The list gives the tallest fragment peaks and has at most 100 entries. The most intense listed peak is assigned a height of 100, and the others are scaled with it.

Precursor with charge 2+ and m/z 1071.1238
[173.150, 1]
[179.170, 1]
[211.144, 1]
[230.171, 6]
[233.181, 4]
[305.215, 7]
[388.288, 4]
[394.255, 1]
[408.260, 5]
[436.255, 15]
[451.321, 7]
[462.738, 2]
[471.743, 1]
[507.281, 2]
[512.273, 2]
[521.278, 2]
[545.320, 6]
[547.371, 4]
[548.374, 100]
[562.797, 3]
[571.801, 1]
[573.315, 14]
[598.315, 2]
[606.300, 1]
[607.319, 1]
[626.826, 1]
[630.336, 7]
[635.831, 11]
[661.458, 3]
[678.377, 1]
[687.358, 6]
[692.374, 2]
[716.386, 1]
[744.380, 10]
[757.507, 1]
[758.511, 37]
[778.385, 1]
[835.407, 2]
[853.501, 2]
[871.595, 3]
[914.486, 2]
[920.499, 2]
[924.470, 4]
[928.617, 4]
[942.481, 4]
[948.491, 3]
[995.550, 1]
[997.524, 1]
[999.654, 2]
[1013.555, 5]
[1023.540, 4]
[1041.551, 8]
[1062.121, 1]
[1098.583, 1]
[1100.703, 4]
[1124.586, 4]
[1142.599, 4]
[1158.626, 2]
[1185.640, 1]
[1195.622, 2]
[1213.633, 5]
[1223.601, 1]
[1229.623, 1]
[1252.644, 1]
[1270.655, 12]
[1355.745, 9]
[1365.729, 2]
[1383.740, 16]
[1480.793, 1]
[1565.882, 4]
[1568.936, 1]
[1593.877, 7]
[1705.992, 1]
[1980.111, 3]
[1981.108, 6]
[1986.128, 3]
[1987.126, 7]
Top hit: (tmtpro)-MHGGGPTVTAGLPLPK(tmtpro) (99%)
Chemical formula: C84[13C]14H163N21[15N]4O25S | Calculated mass: 2140.2324 Da | Explained intensity: 85% | Backbone bonds with an ion: 14 of 15 | Taxon: Homo sapiens | Neutral mass: 2140.233 Da
Peak assignments:
451.321  y1
548.374  y2
661.458  y3
758.511  y4
871.595  y5
928.617  y6
999.654  y7
1100.703  y8
1568.936  y14
1705.992  y15
853.501  y15(2+)
436.255  b1
573.315  b2
630.336  b3
687.358  b4
744.380  b5
942.481  b7
1041.551  b8
521.278  b8(2+)
1142.599  b9
571.801  b9(2+)
1213.633  b10
607.319  b10(2+)
1270.655  b11
635.831  b11(2+)
1383.740  b12
692.374  b12(2+)
1480.793  b13
1593.877  b14
924.470  b7-H2O
1023.540  b8-H2O
512.273  b8-H2O(2+)
1124.586  b9-H2O
562.797  b9-H2O(2+)
1195.622  b10-H2O
598.315  b10-H2O(2+)
1252.644  b11-H2O
626.826  b11-H2O(2+)
1365.729  b12-H2O
408.260  a1
545.320  a2
716.386  a5
914.486  a7
1013.555  a8
1185.640  a10
1355.745  a12
1565.882  a14
1062.121  p-H2O(2+)
211.144  internal LP
305.215  cleaved tag

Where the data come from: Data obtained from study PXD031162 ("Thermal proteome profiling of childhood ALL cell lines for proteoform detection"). The sample was taken from Homo sapiens. Cells heated 3 min at 8 temperatures (41–63 °C), freeze-thaw lysis, soluble fraction digested with Lys-C/trypsin, TMTpro 16-plex labeled (two cell lines per set), HiRIEF fractionation (pI 3-10), nanoLC C18 on Q Exactive HF, DDA top5 HCD. Recorded for this sample: material: cells; health: childhood B cell precursor acute lymphoblastic leukemia; extract: soluble protein after heat treatment; fraction: 56. Enzymatic digestion was performed using trypsin. Spectra were recorded on Q Exactive HF using HCD fragmentation.